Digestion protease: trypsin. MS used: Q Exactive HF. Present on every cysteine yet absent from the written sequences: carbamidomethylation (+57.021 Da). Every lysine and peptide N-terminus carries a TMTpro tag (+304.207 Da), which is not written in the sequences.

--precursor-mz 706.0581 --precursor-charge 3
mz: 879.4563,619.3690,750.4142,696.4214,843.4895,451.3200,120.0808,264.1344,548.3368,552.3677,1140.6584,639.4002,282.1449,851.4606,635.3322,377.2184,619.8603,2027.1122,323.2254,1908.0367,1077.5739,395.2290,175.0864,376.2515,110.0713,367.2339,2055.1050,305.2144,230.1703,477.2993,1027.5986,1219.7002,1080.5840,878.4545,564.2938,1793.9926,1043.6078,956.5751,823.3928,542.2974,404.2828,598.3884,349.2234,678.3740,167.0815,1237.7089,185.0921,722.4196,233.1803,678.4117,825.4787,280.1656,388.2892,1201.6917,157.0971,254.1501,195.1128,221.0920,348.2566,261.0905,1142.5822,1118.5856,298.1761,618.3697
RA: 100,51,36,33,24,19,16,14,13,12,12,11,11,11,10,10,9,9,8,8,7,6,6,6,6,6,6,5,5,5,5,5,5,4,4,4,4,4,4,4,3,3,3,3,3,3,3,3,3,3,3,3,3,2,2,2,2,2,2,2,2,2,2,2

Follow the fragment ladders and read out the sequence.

The precursor sits at m/z 706.0581 with charge 3+, so the neutral mass is 2115.152 Da.

y series from the C-terminal end, starting value H2O + H+ (19.018):
y1 451.3200: +432.3022 = K(+304.21)
y2 552.3677: +101.0477 = T
y3 639.4002: +87.0325 = S
y4 696.4214: +57.0212 = G
y5 843.4895: +147.0681 = F
y6 956.5751: +113.0856 = L/I
y7 1043.6078: +87.0327 = S
y8 1140.6584: +97.0506 = P
y9 1237.7089: +97.0505 = P
Whole peptide (MH+) minus the last y ion: 878.45 = an unassigned stretch

b series | from N-terminus | start H+ (1.007):
b1 376.2515: +375.2442 = A with the terminal +304.21
b2 477.2993: +101.0478 = T
b3 548.3368: +71.0375 = A
b4 619.3690: +71.0322 = A
b5 750.4142: +131.0452 = M
b6 879.4563: +129.0421 = E

ATAAMEPPSLFGSTK matches; calculated mass 2115.153 Da. These steps cannot tell L from I.

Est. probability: 0.99
Marked peaks: y1 451.3200; y2 552.3677; y3 639.4002; y4 696.4214; y5 843.4895; y6 956.5751; y7 1043.6078; y8 1140.6584; y9 1237.7089; b1 376.2515; b2 477.2993; b3 548.3368; b4 619.3690; b5 750.4142; b6 879.4563; y4-H2O 678.4117; y5-H2O 825.4787; y9-H2O 1219.7002; b9-H2O 1142.5822; a1 348.2566; a5 722.4196; a6 851.4606; internal PS-CO 157.0971; internal PS-H2O 167.0815; internal PS 185.0921; internal PP 195.1128; internal ME 261.0905; internal PPS-H2O 264.1344; internal PSL-H2O 280.1656; internal PPS 282.1449; internal PSL 298.1761; internal PPSL 395.2290; internal PPSLF 542.2974; imm. F 120.0808; intact tag 305.2144